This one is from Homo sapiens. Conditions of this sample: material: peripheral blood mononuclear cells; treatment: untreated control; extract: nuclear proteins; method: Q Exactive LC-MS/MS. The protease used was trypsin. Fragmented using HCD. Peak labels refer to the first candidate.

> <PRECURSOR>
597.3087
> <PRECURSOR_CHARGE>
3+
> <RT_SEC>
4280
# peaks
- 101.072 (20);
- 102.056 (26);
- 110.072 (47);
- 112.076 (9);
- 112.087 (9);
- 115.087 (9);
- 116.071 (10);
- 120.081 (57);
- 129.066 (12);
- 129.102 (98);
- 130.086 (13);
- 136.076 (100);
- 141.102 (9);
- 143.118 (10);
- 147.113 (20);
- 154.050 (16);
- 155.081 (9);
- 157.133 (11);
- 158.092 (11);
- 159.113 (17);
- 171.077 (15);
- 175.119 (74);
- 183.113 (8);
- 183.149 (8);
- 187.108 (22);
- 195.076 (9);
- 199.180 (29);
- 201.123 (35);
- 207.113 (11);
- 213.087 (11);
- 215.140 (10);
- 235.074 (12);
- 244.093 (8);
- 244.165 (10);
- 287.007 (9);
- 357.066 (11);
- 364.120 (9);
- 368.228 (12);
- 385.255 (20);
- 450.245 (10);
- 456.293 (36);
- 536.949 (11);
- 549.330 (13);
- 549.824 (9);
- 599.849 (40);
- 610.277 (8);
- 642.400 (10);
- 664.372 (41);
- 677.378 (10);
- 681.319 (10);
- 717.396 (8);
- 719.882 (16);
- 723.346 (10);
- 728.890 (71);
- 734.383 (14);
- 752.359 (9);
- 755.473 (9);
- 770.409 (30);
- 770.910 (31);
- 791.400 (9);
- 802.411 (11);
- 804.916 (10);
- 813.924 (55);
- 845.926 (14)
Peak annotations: y1+ = 175.119, y3+ = 385.255, y6+ = 642.400, y7+ = 755.473, y8++ = 456.293, y10++ = 549.330, y11++ = 599.849, y12++ = 664.372, y13++ = 728.890, y14++ = 802.411, y15++ = 845.926, b2+ = 187.108, y1-NH3+ = 158.092, y3-NH3+ = 368.228, y13-H2O++ = 719.882, y14-CH4SO++ = 770.409, y15-CH4SO++ = 813.924, a2+ = 159.113, int SM[Oxidation]E = 364.120, E immonium = 102.056, R-NH3 immonium = 112.087, y14-CH4SO++ 13C = 770.910
Sequence: VSM[Oxidation]EETADRLGSIPLR
How sure: near certain, 99%
Other candidates: none
Modifications: oxidation on M3 | Elemental formula: C74H128N22O27S | Intensity explained: 43% | Bonds covered: 11 of 15 | Protein's organism: Homo sapiens | Measured neutral mass: 1788.904 Da